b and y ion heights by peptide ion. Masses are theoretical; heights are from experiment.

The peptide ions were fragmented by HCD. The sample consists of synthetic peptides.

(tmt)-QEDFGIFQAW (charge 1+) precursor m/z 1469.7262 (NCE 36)
m/z 205.10 I 3 [y1]
m/z 276.13 I 4 [y2]
m/z 358.23 I 26 [b1]
m/z 487.27 I 21 [b2]
m/z 602.30 I 89 [b3]
m/z 721.37 I 10 [y6]
m/z 749.37 I 32 [b4]
m/z 806.39 I 100 [b5]
m/z 919.47 I 33 [b6]
m/z 1066.54 I 17 [b7]
m/z 1194.60 I 10 [b8]

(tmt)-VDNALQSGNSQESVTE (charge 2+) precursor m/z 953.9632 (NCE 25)
m/z 148.06 I 4 [y1]
m/z 249.11 I 61 [y2]
m/z 329.24 I 5 [b1]
m/z 348.18 I 9 [y3]
m/z 435.21 I 11 [y4]
m/z 444.27 I 7 [b2]
m/z 558.31 I 7 [b3]
m/z 564.25 I 8 [y5]
m/z 629.35 I 23 [b4]
m/z 692.31 I 4 [y6]
m/z 742.43 I 78 [b5]
m/z 779.34 I 4 [y7]
m/z 870.49 I 100 [b6]
m/z 950.41 I 2 [y9]
m/z 957.52 I 28 [b7]
m/z 1014.54 I 11 [b8]
m/z 1037.44 I 6 [y10]
m/z 1128.58 I 25 [b9]
m/z 1165.50 I 5 [y11]
m/z 1215.62 I 17 [b10]
m/z 1343.68 I 10 [b11]
m/z 1472.72 I 10 [b12]
m/z 1559.75 I 3 [b13]
m/z 1658.82 I 3 [b14]

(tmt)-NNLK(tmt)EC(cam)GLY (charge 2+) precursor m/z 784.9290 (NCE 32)
m/z 182.08 I 2 [y1]
m/z 295.17 I 1 [y2]
m/z 344.21 I 13 [b1]
m/z 458.26 I 15 [b2]
m/z 464.80 I 18 [b4^2+]
m/z 512.22 I 1 [y4]
m/z 529.32 I 32 [b5^2+]
m/z 571.34 I 14 [b3]
m/z 609.34 I 32 [b6^2+]
m/z 637.85 I 75 [b7^2+]
m/z 694.39 I 100 [b8^2+]
m/z 928.60 I 4 [b4]
m/z 998.52 I 16 [y6]
m/z 1057.64 I 4 [b5]
m/z 1111.60 I 9 [y7]
m/z 1217.67 I 1 [b6]
m/z 1225.64 I 13 [y8]
m/z 1274.69 I 2 [b7]

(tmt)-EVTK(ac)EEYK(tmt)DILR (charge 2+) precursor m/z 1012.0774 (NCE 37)
m/z 175.12 I 55 [y1]
m/z 288.20 I 10 [y2]
m/z 359.21 I 100 [b1]
m/z 401.29 I 91 [y3]
m/z 458.28 I 40 [b2]
m/z 516.31 I 15 [y4]
m/z 518.82 I 3 [y6^2+]
m/z 559.33 I 18 [b3]
m/z 583.34 I 3 [y7^2+]
m/z 729.43 I 11 [b4]
m/z 732.92 I 2 [y9^2+]
m/z 754.42 I 2 [b8^2+]
m/z 783.44 I 3 [y10^2+]
m/z 811.94 I 21 [b9^2+]
m/z 832.97 I 5 [y11^2+]
m/z 858.48 I 18 [b5]
m/z 868.48 I 6 [b10^2+]
m/z 873.57 I 5 [y5]
m/z 925.02 I 7 [b11^2+]
m/z 987.52 I 15 [b6]
m/z 1036.64 I 13 [y6]
m/z 1150.58 I 5 [b7]
m/z 1165.68 I 12 [y7]
m/z 1294.72 I 9 [y8]
m/z 1464.83 I 6 [y9]
m/z 1565.87 I 9 [y10]
m/z 1622.87 I 7 [b9]
m/z 1664.94 I 5 [y11]
m/z 1849.04 I 5 [b11]

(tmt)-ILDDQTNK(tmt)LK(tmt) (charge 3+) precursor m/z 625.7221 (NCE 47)
m/z 343.25 I 100 [b1]
m/z 376.28 I 91 [y1]
m/z 423.81 I 5 [y3^2+]
m/z 456.34 I 29 [b2]
m/z 480.83 I 5 [y4^2+]
m/z 489.36 I 42 [y2]
m/z 531.36 I 4 [y5^2+]
m/z 571.37 I 65 [b3]
m/z 595.39 I 8 [y6^2+]
m/z 652.90 I 6 [y7^2+]
m/z 686.39 I 71 [b4]
m/z 693.90 I 4 [b8^2+]
m/z 710.41 I 3 [y8^2+]
m/z 766.96 I 5 [y9^2+]
m/z 814.45 I 15 [b5]
m/z 846.62 I 3 [y3]
m/z 915.50 I 6 [b6]
m/z 960.66 I 4 [y4]
m/z 1029.54 I 9 [b7]

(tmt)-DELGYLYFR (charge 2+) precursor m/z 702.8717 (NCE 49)
m/z 175.12 I 87 [y1]
m/z 322.19 I 13 [y2]
m/z 345.20 I 82 [b1]
m/z 474.24 I 81 [b2]
m/z 485.25 I 6 [y3]
m/z 587.32 I 37 [b3]
m/z 598.33 I 4 [y4]
m/z 644.35 I 100 [b4]
m/z 761.40 I 3 [y5]
m/z 807.41 I 23 [b5]
m/z 818.42 I 2 [y6]
m/z 920.49 I 3 [b6]
m/z 931.50 I 3 [y7]
m/z 1060.55 I 3 [y8]

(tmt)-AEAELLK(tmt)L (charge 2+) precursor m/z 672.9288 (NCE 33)
m/z 301.21 I 26 [b1]
m/z 430.25 I 35 [b2]
m/z 489.36 I 26 [y2]
m/z 501.29 I 13 [b3]
m/z 602.44 I 18 [y3]
m/z 607.38 I 100 [b7^2+]
m/z 630.33 I 29 [b4]
m/z 715.53 I 23 [y4]
m/z 743.41 I 22 [b5]
m/z 844.57 I 12 [y5]
m/z 856.50 I 22 [b6]
m/z 915.61 I 19 [y6]
m/z 1044.65 I 15 [y7]

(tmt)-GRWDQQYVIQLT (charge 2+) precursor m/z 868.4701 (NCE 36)
m/z 120.07 I 6 [y1]
m/z 233.15 I 4 [y2]
m/z 443.29 I 3 [b2]
m/z 500.76 I 33 [b6^2+]
m/z 582.29 I 95 [b7^2+]
m/z 629.37 I 3 [b3]
m/z 631.83 I 100 [b8^2+]
m/z 688.37 I 42 [b9^2+]
m/z 744.40 I 29 [b4]
m/z 752.40 I 42 [b10^2+]
m/z 808.94 I 4 [b11^2+]
m/z 872.46 I 7 [b5]
m/z 1000.52 I 14 [b6]
m/z 1163.58 I 30 [b7]
m/z 1262.65 I 30 [b8]
m/z 1375.73 I 18 [b9]
m/z 1503.79 I 9 [b10]

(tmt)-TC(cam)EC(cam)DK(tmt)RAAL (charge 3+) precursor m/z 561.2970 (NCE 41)
m/z 132.10 I 10 [y1]
m/z 203.14 I 7 [y2]
m/z 331.22 I 17 [b1]
m/z 394.27 I 100 [y5^2+]
m/z 430.28 I 6 [y4]
m/z 451.78 I 3 [y6^2+]
m/z 491.25 I 27 [b2]
m/z 531.80 I 10 [y7^2+]
m/z 620.29 I 28 [b3]
m/z 626.81 I 18 [b6^2+]
m/z 676.34 I 11 [y9^2+]
m/z 780.32 I 7 [b4]
m/z 787.54 I 5 [y5]
m/z 895.35 I 61 [b5]

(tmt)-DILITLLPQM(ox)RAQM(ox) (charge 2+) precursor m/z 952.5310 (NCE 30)
m/z 166.05 I 1 [y1]
m/z 294.11 I 3 [y2]
m/z 345.20 I 54 [b1]
m/z 365.15 I 2 [y3]
m/z 458.28 I 62 [b2]
m/z 521.25 I 4 [y4]
m/z 571.37 I 99 [b3]
m/z 668.29 I 2 [y5]
m/z 684.45 I 97 [b4]
m/z 770.46 I 6 [b11^2+]
m/z 785.50 I 52 [b5]
m/z 805.98 I 4 [b12^2+]
m/z 870.01 I 22 [b13^2+]
m/z 893.40 I 76 [y7]
m/z 898.58 I 72 [b6]
m/z 1006.48 I 22 [y8]
m/z 1011.67 I 100 [b7]
m/z 1119.56 I 11 [y9]
m/z 1220.61 I 28 [y10]
m/z 1236.78 I 2 [b9]
m/z 1333.70 I 11 [y11]
m/z 1446.78 I 8 [y12]
m/z 1559.86 I 2 [y13]

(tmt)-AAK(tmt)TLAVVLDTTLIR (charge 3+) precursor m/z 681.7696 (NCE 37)
m/z 175.12 I 52 [y1]
m/z 288.20 I 5 [y2]
m/z 301.21 I 13 [b1]
m/z 365.25 I 15 [b3^2+]
m/z 372.24 I 7 [b2]
m/z 401.29 I 4 [y3]
m/z 415.78 I 34 [b4^2+]
m/z 472.32 I 61 [b5^2+]
m/z 502.33 I 4 [y4]
m/z 507.84 I 100 [b6^2+]
m/z 557.37 I 93 [b7^2+]
m/z 603.38 I 74 [y5]
m/z 606.91 I 70 [b8^2+]
m/z 663.45 I 22 [b9^2+]
m/z 718.41 I 16 [y6]
m/z 720.96 I 56 [b10^2+]
m/z 771.49 I 6 [b11^2+]
m/z 822.01 I 6 [b12^2+]
m/z 830.55 I 1 [b4]
m/z 831.49 I 18 [y7]
m/z 836.53 I 3 [y13^2+]
m/z 872.05 I 7 [y14^2+]
m/z 878.55 I 1 [b13^2+]
m/z 930.56 I 18 [y8]
m/z 935.09 I 3 [b14^2+]
m/z 1014.67 I 2 [b6]
m/z 1029.63 I 11 [y9]
m/z 1100.67 I 11 [y10]
m/z 1113.74 I 2 [b7]
m/z 1213.75 I 4 [y11]
m/z 1314.80 I 3 [y12]

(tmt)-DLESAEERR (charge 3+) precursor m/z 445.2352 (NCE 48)
m/z 166.11 I 16 [y2^2+]
m/z 175.12 I 61 [y1]
m/z 230.63 I 15 [y3^2+]
m/z 295.16 I 1 [y4^2+]
m/z 330.67 I 2 [y5^2+]
m/z 331.22 I 4 [y2]
m/z 345.20 I 100 [b1]
m/z 374.19 I 7 [y6^2+]
m/z 438.71 I 3 [y7^2+]
m/z 458.28 I 35 [b2]
m/z 460.26 I 2 [y3]
m/z 495.25 I 3 [y8^2+]
m/z 587.32 I 24 [b3]
m/z 589.31 I 2 [y4]
m/z 674.36 I 8 [b4]
m/z 745.39 I 2 [b5]
m/z 747.37 I 1 [y6]